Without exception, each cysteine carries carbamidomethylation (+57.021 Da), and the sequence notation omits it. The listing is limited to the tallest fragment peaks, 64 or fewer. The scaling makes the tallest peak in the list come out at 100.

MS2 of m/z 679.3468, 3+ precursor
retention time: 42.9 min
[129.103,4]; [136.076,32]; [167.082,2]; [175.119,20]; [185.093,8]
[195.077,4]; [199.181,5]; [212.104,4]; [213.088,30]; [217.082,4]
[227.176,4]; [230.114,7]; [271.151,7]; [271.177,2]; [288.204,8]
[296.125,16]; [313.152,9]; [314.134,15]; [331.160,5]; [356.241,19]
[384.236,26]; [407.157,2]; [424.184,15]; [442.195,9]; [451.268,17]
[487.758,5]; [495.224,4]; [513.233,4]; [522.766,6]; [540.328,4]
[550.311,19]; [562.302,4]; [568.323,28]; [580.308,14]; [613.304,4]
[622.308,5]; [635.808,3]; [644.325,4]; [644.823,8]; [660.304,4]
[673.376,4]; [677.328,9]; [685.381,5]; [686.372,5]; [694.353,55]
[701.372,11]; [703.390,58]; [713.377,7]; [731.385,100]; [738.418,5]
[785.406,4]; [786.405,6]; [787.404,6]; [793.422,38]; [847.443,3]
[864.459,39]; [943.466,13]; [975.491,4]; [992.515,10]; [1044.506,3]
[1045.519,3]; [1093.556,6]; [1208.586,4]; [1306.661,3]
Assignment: RNIPSYPDTQAVNEYLR
Chance of being right: 99%
Alternatives: n/a
Elemental formula: C89H138N26O29; Monoisotopic mass: 2035.0123 Da; Precursor mass error: +3.1 ppm; Matched intensity: 84%; Cleavages seen: 14 of 16; Source protein: Alsin (ALS2, Q96Q42); Position in protein: 334-350; Organism: Homo sapiens; Measured neutral mass: 2035.019 Da; Order taken from the database: R1-N2, P4-S5
Identified fragments:
[129.103,4] <?>; [136.076,32] <Y immonium>; [167.082,2] <PS-H2O internal>; [175.119,20] <y(1)>; [185.093,8] <PS internal>
[195.077,4] <?>; [199.181,5] <?>; [212.104,4] <TQ-H2O internal>; [213.088,30] <PD internal>; [217.082,4] <DT internal>
[227.176,4] <?>; [230.114,7] <TQ internal>; [271.151,7] <b(2)>; [271.177,2] <y(2)-NH3>; [288.204,8] <y(2)>
[296.125,16] <PDT-H2O internal>; [313.152,9] <?>; [314.134,15] <PDT internal>; [331.160,5] <?>; [356.241,19] <a(3)>
[384.236,26] <b(3)>; [407.157,2] <NEY internal>; [424.184,15] <?>; [442.195,9] <PDTQ internal>; [451.268,17] <y(3)>
[487.758,5] <y(8)-H2O++>; [495.224,4] <?>; [513.233,4] <PDTQA internal>; [522.766,6] <?>; [540.328,4] <a(5)>
[550.311,19] <b(5)-H2O>; [562.302,4] <y(4)-H2O>; [568.323,28] <b(5)>; [580.308,14] <y(4)>; [613.304,4] <b(11)-H2O++>
[622.308,5] <b(11)++>; [635.808,3] <?>; [644.325,4] <y(11)-H2O++>; [644.823,8] <?>; [660.304,4] <?>
[673.376,4] <?>; [677.328,9] <y(5)-NH3>; [685.381,5] <?>; [686.372,5] <?>; [694.353,55] <y(5)>
[701.372,11] <?>; [703.390,58] <a(6)>; [713.377,7] <b(6)-H2O>; [731.385,100] <b(6)>; [738.418,5] <?>
[785.406,4] <?>; [786.405,6] <?>; [787.404,6] <?>; [793.422,38] <y(6)>; [847.443,3] <?>
[864.459,39] <y(7)>; [943.466,13] <b(8)>; [975.491,4] <y(8)-NH3>; [992.515,10] <y(8)>; [1044.506,3] <b(9)>
[1045.519,3] <b(9) isotope>; [1093.556,6] <y(9)>; [1208.586,4] <y(10)>; [1306.661,3] <?>

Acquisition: The biological material was derived from Homo sapiens. Ion dissociation was performed by HCD.